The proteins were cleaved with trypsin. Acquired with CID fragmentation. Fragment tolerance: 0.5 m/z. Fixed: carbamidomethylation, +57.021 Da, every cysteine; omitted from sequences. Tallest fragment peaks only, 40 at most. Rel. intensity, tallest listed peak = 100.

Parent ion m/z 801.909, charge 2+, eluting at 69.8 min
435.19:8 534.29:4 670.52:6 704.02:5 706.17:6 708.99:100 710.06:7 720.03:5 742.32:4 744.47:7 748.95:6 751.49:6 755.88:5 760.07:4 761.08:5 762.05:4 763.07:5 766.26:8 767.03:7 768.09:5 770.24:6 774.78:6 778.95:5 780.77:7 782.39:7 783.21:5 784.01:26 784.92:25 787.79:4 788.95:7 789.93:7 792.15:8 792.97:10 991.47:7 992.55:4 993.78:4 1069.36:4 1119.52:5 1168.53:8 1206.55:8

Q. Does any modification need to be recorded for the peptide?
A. No, there is none to report.

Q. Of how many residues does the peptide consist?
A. 14 residues in total.

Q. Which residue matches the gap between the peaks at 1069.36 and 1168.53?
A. They sit 99.17 apart, and that matches valine (V) (residue mass 99.07).

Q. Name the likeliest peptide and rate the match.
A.
  DAPLSQNDDLVFLR: near certain, 99%

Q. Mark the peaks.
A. y3 = 435.19, y4 = 534.29, y8 = 991.47, y9 = 1119.52, y10 = 1206.55, y12++ = 708.99, b10 = 1069.36, b11 = 1168.53, prec-H2O++ = 792.97, y8 isotope = 992.55

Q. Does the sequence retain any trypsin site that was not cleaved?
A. No, none.

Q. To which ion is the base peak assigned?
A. For m/z 708.99, the assignment is y12++: the last 12 residues (PLSQNDDLVFLR), charge 2+.